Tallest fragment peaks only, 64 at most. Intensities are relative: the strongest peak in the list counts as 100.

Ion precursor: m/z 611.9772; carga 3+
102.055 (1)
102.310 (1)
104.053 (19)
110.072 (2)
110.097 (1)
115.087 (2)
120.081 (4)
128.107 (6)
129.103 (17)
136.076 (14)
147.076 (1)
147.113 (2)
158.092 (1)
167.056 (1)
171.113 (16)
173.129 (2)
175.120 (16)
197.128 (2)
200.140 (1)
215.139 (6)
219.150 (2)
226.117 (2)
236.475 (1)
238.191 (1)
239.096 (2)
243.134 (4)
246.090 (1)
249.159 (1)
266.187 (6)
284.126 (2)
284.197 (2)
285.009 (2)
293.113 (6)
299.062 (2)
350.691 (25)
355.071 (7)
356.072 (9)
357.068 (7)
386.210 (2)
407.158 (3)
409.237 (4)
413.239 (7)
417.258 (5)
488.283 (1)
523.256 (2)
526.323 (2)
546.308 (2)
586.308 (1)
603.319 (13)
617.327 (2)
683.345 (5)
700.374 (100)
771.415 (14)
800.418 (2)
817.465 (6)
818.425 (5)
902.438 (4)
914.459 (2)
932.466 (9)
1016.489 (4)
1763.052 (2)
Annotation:
- 175.120: y1
- 417.258: y3
- 546.308: y4
- 603.319: y5
- 700.374: y6
- 350.691: y6^2
- 771.415: y7
- 386.210: y7^2
- 902.438: y8
- 1016.489: y9
- 284.197: b2
- 413.239: b3
- 526.323: b4
- 818.425: b6
- 932.466: b7
- 158.092: y1-NH3
- 683.345: y6-NH3
- 266.187: b2-H2O
- 800.418: b6-H2O
- 914.459: b7-H2O
- 523.256: b8-H2O^2
- 128.107: a1
- 215.139: internal EI-CO
- 226.117: internal APG
- 243.134: internal EI
- 246.090: internal NM
- 284.126: internal PGE
- 293.113: internal YE
- 407.158: internal YEN
- 102.055: immonium E
- 104.053: immonium M
- 136.076: immonium Y
Candidates, best first:
1. [+42.0106]-LKEIYENMAPGENKR (0.90)
Modifications: acetylation on the N-terminus
Monoisotopic mass: 1832.9091 Da
Precursor error: +0.4 ppm
Intensity explained: 74%
Protein match: 26S proteasome non-ATPase regulatory subunit 2 (PSMD2, Q13200)
Residues: 106-120
Precursor neutral mass: 1832.910 Da

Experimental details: Origin (species): Homo sapiens. Sample details: strain: HCT116; material: cells; genotype: PSMD6-EGFP-3xFLAG knock-in (homozygous); treatment: formaldehyde cross-linking 0.2%; extract: anti-FLAG pull-down, FLAG peptide elution. Protease for the digest: trypsin. Tandem mass spectra were obtained on Q Exactive by means of HCD fragmentation.